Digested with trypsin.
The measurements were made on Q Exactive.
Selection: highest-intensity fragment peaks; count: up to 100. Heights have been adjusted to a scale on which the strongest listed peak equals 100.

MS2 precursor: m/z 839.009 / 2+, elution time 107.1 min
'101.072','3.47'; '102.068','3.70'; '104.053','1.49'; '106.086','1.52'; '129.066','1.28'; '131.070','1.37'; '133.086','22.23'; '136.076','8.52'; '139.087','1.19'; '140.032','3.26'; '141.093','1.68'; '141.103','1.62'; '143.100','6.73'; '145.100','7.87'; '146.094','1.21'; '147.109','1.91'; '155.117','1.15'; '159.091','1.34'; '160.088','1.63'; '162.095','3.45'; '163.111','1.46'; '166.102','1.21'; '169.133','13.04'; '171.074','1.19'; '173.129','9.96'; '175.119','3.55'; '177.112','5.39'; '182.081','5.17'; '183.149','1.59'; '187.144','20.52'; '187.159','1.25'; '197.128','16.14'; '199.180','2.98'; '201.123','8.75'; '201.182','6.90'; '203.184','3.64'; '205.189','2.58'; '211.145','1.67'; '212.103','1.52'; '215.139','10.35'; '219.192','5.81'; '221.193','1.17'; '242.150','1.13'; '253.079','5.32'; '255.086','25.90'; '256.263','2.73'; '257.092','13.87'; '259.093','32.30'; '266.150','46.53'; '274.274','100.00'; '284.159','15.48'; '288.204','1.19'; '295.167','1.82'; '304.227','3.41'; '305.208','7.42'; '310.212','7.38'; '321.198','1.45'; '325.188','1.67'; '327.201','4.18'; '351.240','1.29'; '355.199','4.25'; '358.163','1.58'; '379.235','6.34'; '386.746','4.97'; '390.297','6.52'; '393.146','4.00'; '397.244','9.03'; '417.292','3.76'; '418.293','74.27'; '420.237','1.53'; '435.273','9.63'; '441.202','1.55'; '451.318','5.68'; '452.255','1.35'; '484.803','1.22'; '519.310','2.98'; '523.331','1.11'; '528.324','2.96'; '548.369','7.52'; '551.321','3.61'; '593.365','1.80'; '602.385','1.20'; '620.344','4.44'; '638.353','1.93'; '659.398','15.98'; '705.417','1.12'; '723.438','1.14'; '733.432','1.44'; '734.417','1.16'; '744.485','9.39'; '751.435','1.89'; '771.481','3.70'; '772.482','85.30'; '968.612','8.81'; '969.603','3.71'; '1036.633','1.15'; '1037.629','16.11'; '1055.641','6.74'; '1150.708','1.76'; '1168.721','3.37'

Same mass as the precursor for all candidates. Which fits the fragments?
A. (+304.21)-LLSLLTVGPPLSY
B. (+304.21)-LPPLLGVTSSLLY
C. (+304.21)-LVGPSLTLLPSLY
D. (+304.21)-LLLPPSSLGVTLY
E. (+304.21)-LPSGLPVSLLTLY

Candidate E: (+304.21)-LPSGLPVSLLTLY.

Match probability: 99%
Peaks accounted for:
m/z 182.081: y1
m/z 295.167: y2
m/z 418.293: b1
m/z 602.385: b3
m/z 659.398: b4
m/z 772.482: b5
m/z 968.612: b7
m/z 1055.641: b8
m/z 1168.721: b9
m/z 1037.629: b8-H2O
m/z 1150.708: b9-H2O
m/z 390.297: a1
m/z 266.150: int(PVS-H2O)
m/z 284.159: int(PVS)
m/z 310.212: int(LPV)
m/z 355.199: int(PSGL)
m/z 397.244: int(LPVS)
m/z 551.321: int(PSGLPV)
m/z 136.076: imm Y